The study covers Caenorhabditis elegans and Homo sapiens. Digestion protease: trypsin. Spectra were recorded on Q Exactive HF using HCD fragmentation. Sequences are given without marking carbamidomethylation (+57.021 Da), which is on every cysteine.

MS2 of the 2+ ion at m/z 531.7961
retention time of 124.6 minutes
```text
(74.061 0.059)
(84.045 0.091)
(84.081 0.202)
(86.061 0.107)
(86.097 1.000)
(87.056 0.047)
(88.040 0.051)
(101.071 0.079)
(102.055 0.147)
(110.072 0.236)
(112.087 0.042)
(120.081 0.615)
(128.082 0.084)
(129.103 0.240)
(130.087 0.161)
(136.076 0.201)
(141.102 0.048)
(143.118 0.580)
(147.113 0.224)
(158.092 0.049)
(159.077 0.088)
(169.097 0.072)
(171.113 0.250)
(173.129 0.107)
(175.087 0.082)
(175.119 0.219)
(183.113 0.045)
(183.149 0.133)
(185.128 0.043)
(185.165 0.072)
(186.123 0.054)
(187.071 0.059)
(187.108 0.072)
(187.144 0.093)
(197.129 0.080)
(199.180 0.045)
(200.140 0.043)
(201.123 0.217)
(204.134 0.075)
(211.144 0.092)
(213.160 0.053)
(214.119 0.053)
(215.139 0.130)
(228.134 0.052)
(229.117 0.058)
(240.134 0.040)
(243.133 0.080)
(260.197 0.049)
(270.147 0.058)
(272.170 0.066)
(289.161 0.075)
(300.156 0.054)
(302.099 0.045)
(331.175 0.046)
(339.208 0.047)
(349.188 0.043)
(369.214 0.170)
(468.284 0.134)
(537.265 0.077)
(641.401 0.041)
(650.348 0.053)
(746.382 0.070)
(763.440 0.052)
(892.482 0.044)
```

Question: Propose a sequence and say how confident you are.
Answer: GIELLSTW[+15.9949]K (90%)

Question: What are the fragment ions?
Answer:
- immonium L/I, 86.097
- a2+, 143.118
- b2+, 171.113
- y1-H2O+, 129.103
- y1+, 147.113
- immonium K-NH3, 84.081
- y1-NH3+, 130.087
- immonium E, 102.055
- immonium E-H2O, 84.045
- y4+, 537.265
- immonium T, 74.061
- b3+, 300.156
- y5+, 650.348
- y6+, 763.440
- y2-H2O+, 331.175
- y7+, 892.482
- y2+, 349.188

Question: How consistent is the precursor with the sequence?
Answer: m/z calculated: 531.7951. Resulting error: +1.8 ppm.